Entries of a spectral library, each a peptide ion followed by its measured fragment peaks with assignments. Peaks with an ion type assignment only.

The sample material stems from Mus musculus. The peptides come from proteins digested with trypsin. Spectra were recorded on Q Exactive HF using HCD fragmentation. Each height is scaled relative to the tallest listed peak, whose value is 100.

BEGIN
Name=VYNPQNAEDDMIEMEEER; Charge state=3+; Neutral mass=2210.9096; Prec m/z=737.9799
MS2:
136.076 -> 62 [imm(Y)]
158.093 -> 11 [y1-NH3]
175.119 -> 55 [y1]
186.088 -> 4 [int(NA)]
198.124 -> 4 [int(PQ-CO)]
201.087 -> 6 [int(AE)]
212.103 -> 5 [int(NP)]
215.139 -> 26 [int(IE-CO)]
226.119 -> 27 [int(PQ)]
231.098 -> 6 [int(EE-CO)]
235.144 -> 28 [a2]
241.082 -> 8 [int(EE-H2O)]
243.134 -> 18 [int(IE)]
259.093 -> 7 [int(EE)]
263.139 -> 14 [b2]
278.114 -> 17 [int(YN)]
287.135 -> 10 [y2-NH3]
304.162 -> 39 [y2]
340.162 -> 27 [int(NPQ)]
374.175 -> 5 [int(MIE)]
377.182 -> 16 [b3]
411.199 -> 11 [int(PQNA)]
415.193 -> 6 [y3-H2O]
433.205 -> 27 [y3]
454.205 -> 5 [int(NPQN)]
540.242 -> 8 [int(PQNAE)]
544.236 -> 10 [y4-H2O]
562.248 -> 33 [y4]
602.293 -> 5 [b5]
655.270 -> 4 [int(PQNAED)]
693.288 -> 67 [y5]
699.309 -> 4 [b6-NH3]
716.336 -> 6 [b6]
770.345 -> 4 [b7-NH3]
787.375 -> 10 [b7]
804.321 -> 30 [y6-H2O]
822.331 -> 100 [y6]
935.415 -> 46 [y7]
1066.454 -> 7 [y8]
1067.459 -> 7 [y8 13C]
1146.469 -> 11 [b10]
1425.553 -> 4 [y11]
END
Reliability: confident, 99%

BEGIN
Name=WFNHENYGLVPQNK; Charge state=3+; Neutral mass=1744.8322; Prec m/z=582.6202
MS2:
110.072 -> 22 [imm(H)]
120.081 -> 29 [imm(F)]
129.103 -> 31 [y1-H2O]
130.087 -> 8 [y1-NH3]
131.082 -> 6 [y2^2]
136.076 -> 51 [imm(Y)]
147.113 -> 10 [y1]
159.092 -> 49 [imm(W)]
197.129 -> 9 [int(VP)]
198.124 -> 8 [int(PQ-CO)]
226.119 -> 45 [int(PQ)]
243.109 -> 6 [int(QN)]
243.146 -> 5 [y2-H2O]
243.638 -> 7 [y4^2]
244.130 -> 10 [y2-NH3]
252.110 -> 7 [int(NH)]
261.156 -> 45 [y2]
340.162 -> 16 [int(PQN)]
371.204 -> 11 [y3-H2O]
372.188 -> 15 [y3-NH3]
381.152 -> 6 [int(NHE)]
389.215 -> 6 [y3]
399.178 -> 4 [int(FNH)]
468.257 -> 8 [y4-H2O]
469.242 -> 9 [y4-NH3]
486.268 -> 100 [y4]
495.195 -> 4 [int(NHEN)]
528.221 -> 4 [int(FNHE)]
585.336 -> 13 [y5]
697.271 -> 7 [b5-NH3]
714.296 -> 5 [b5]
755.443 -> 5 [y7]
811.317 -> 12 [b6-NH3]
828.345 -> 6 [b6]
1031.403 -> 10 [b8-NH3]
1048.430 -> 9 [b8]
END
Reliability: confident, 99%

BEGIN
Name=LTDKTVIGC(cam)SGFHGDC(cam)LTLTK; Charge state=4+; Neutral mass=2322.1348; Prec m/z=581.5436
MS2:
110.072 -> 37 [imm(H)]
120.081 -> 32 [imm(F)]
129.103 -> 100 [y1-H2O]
130.087 -> 17 [y1-NH3]
133.043 -> 7 [imm(C(cam))]
147.113 -> 22 [y1]
187.145 -> 17 [a2]
197.129 -> 6 [b2-H2O]
215.139 -> 15 [b2]
230.151 -> 6 [y2-H2O]
248.161 -> 28 [y2]
327.167 -> 7 [int(TDK-H2O)]
345.177 -> 6 [int(TDK)]
361.245 -> 12 [y3]
444.248 -> 4 [int(DKTV)]
458.263 -> 6 [b4]
462.293 -> 7 [y4]
559.311 -> 4 [b5]
640.368 -> 13 [b6-H2O]
658.379 -> 9 [b6]
735.409 -> 6 [y6]
776.849 -> 6 [y14^2]
850.433 -> 4 [y7]
907.456 -> 16 [y8]
1044.516 -> 12 [y9]
END
Reliability: confident, 99%